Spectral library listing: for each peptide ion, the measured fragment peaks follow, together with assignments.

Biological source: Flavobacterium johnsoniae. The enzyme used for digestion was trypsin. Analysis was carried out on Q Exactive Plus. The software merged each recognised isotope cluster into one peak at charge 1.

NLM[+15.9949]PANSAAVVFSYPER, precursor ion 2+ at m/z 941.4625
143.117[3] "internal AV-28"
159.076[10] "internal SA"
171.112[2] "internal AV"
175.119[4] "y1"
200.139[4] "a2"
228.134[10] "b2"
262.150[3]
283.139[3] "internal PAN"
289.158[4]
290.079[3]
296.104[2]
300.154[2]
311.171[7] "b3-64"
357.171[4]
374.204[2]
375.168[13] "b3"
401.214[7] "y3"
436.227[5]
457.276[2]
493.254[2]
504.274[3]
534.288[3]
549.312[3]
564.276[2] "y4"
651.306[4] "y5"
677.371[4]
682.360[2]
749.354[2]
754.377[4] "y14(2+)"
777.377[8]
779.366[3]
792.258[4]
796.398[2]
798.377[7] "y6"
828.388[2]
864.409[24]
866.399[9]
877.486[2]
888.331[2]
897.441[8] "y7"
905.353[3]
909.462[5] "p-64(2+)"
977.496[11]
979.485[7] "y8-17"
991.538[4]
996.514[6] "y8"
997.536[2]
1018.434[2]
1067.548[9] "y9"
1090.585[4]
1138.579[7] "y10"
1186.595[2]
1203.607[41]
1225.611[11] "y11"
1243.594[2]
1260.628[32]
1339.652[7] "y12"
1340.675[5]
1410.720[2]
1423.696[5]
1424.742[2]
1490.755[2]
1507.749[100] "y14"
1526.707[5]
Confidence: confident

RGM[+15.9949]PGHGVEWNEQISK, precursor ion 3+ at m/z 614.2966
129.102[30] "y1-18"
130.086[17] "y1-17"
136.075[18]
138.091[25]
141.066[9]
143.081[9]
147.112[23] "y1"
171.077[27]
178.054[8]
187.144[17]
188.103[29]
210.025[14]
216.098[30]
234.145[25] "y2"
284.449[7]
301.059[9]
312.655[26]
326.653[9] "b6(2+)"
331.207[33]
355.163[50] "b7(2+)"
357.066[44]
359.065[23]
396.235[9]
404.697[9] "b8(2+)"
426.358[9]
445.240[100]
469.216[11] "b9(2+)"
562.247[26]
592.309[28]
619.276[9] "b11(2+)"
683.806[10] "b12(2+)"
724.327[22]
774.400[18]
856.059[9]
889.441[59]
1015.465[11] "y8-18"
1087.512[59]
1189.587[19] "y10"
1776.888[71]
1840.869[65] "p"
1852.454[12]
Confidence: fairly confident